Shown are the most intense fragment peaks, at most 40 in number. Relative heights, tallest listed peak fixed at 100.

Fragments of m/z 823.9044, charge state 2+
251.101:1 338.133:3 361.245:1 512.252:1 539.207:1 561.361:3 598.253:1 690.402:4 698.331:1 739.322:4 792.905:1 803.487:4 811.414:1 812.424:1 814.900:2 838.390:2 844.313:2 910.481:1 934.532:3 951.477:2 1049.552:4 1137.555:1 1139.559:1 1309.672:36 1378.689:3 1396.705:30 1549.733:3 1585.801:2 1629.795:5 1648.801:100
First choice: SYSPYDMLESIK(+86.04)K
Match confidence: fairly confident
Modifications: hydroxyisobutyrylation on K12 | Calculated monoisotopic mass: 1645.7909 Da | Error: +2.0 ppm | Intensity explained: 43% | Backbone bonds with an ion: 8 of 12 | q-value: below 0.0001 | Protein match: Annexin A2 (Anxa2, P07356) | Protein's organism: Mus musculus | Order not fixed by the main ion series: S1-Y2, P4-Y5, S10-I11, K12-K13
Peak labels: 251.101 -> b2 | 338.133 -> b3 | 361.245 -> y2 | 561.361 -> y4 | 598.253 -> b5 | 690.402 -> y5 | 803.487 -> y6 | 814.900 -> precursor-H2O 2+ | 844.313 -> b7 | 934.532 -> y7 | 1049.552 -> y8 | 1309.672 -> y10 | 1378.689 -> y11-H2O | 1396.705 -> y11

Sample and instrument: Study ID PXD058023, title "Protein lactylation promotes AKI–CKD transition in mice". The biological source of the sample is Mus musculus. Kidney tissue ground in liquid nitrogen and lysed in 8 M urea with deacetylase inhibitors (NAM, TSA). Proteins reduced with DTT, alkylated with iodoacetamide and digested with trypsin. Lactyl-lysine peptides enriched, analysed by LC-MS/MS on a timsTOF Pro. Experimental condition: material: kidney. Enzymatic digestion was performed using trypsin. Mass spectrometer used: timsTOF Pro. The peak lists were processed by MaxQuant, which moves fragments of known charge to their 1+ m/z.